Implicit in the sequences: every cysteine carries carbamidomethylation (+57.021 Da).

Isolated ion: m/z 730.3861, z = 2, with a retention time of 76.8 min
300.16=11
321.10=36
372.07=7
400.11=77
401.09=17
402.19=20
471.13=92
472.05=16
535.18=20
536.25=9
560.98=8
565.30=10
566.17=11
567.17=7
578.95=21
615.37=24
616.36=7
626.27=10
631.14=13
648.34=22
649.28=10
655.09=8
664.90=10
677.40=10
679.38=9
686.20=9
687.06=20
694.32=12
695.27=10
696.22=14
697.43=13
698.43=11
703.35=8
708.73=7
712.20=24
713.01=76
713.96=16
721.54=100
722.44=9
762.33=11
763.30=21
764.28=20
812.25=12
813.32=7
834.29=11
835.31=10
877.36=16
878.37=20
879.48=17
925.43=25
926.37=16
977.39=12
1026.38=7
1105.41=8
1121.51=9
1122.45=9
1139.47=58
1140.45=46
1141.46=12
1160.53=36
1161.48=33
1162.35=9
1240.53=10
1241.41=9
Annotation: p-H2O++ at 721.54; b11 at 1139.47; b11 13C at 1140.45; y3 at 321.10; y11 at 1160.53; y11 13C at 1161.48; b9 at 925.43; y6 at 648.34; y5 at 535.18; b9 13C at 926.37; b7-NH3 at 696.22; b8 at 812.25; y8 at 834.29; b3 at 300.16; y6 13C at 649.28; b6 at 626.27; b12 at 1240.53; b11-NH3 at 1122.45; b11-H2O at 1121.51; b12 13C at 1241.41; y5 13C at 536.25; b10 at 1026.38; b8 13C at 813.32
Match: DAIPTQSVLTITSN
P(correct): 0.99
Chemical formula: C62H106N16O24
Calculated mass: 1458.7566 Da
Precursor mass error: +0.7 ppm
Intensity explained: 41%
Bonds covered: 7 of 13
Taxon: Escherichia coli
Neutral mass: 1458.758 Da
Specificity: one end was not made by the enzyme
Order taken from the database: D1-I3, P4-Q6, S7-V8, S13-N14

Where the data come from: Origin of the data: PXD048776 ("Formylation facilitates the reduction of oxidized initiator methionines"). Sample organism: Escherichia coli. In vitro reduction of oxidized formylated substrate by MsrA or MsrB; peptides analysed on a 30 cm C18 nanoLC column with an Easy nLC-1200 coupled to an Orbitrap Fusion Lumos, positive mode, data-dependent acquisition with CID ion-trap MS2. Sample conditions: method: C18 nanoLC, Orbitrap Fusion Lumos, positive mode, DDA CID. Enzyme: trypsin. Fragmented by CID. MS2 resolution: low (0.5 m/z tolerance).